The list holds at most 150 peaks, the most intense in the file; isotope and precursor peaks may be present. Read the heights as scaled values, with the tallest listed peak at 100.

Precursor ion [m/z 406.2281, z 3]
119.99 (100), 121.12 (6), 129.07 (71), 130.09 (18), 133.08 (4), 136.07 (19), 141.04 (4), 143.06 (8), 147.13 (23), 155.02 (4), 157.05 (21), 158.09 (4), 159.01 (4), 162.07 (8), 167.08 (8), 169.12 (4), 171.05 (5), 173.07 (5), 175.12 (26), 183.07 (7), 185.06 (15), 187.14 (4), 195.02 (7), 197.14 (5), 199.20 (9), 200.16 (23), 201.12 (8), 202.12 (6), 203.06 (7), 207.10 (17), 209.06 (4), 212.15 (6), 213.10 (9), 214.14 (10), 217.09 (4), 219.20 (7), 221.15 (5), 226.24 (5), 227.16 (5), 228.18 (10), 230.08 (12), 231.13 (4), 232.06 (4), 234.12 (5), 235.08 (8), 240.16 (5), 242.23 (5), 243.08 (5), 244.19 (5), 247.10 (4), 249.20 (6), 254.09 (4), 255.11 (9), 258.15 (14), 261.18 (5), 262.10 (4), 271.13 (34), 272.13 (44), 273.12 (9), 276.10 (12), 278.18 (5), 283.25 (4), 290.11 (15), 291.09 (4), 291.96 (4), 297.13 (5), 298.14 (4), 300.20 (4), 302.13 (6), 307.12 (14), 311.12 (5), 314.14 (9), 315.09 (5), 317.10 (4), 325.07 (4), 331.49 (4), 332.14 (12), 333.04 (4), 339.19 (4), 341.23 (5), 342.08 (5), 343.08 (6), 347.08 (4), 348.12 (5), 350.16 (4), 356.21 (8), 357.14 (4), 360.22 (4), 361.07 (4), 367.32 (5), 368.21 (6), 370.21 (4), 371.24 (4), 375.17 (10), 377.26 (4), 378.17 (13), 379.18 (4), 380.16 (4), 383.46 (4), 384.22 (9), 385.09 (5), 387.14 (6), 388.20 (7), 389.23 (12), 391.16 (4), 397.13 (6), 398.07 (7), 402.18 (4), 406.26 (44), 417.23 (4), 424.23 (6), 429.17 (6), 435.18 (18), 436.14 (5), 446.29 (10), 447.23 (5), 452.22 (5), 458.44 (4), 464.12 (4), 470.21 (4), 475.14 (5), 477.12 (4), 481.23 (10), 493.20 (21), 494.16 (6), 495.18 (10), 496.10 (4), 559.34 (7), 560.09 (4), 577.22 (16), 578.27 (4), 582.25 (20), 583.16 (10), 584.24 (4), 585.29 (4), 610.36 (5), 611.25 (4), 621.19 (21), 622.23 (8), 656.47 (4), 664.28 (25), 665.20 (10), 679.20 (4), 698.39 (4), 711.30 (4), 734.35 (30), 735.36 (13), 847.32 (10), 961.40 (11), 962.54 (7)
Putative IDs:
1. VGVNIIKDAC[+57.0215]K (prob. 99%)
Modifications: carbamidomethylation on C10; Theoretical neutral mass: 1215.6645 Da; Matched intensity: 21%; Bonds covered: 9 of 10; Residues whose order the peaks leave open: V1-G2
Marked peaks:
* 129.07 = a2 or y1-H2O
* 147.13 = y1
* 157.05 = b2
* 228.18 = a3
* 307.12 = y2
* 370.21 = b4
* 378.17 = y3
* 379.18 = y3 isotope
* 481.23 = y8^2+
* 493.20 = y4
* 494.16 = y4 isotope
* 621.19 = y5
* 622.23 = y5 isotope
* 734.35 = y6
* 735.36 = y6 isotope
* 847.32 = y7
* 961.40 = y8
* 962.54 = y8 isotope

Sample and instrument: Sample origin: Plasmodium berghei anka. Experimental condition: strain: ANKA. Fragment masses are of low resolution, good to about 0.5 m/z.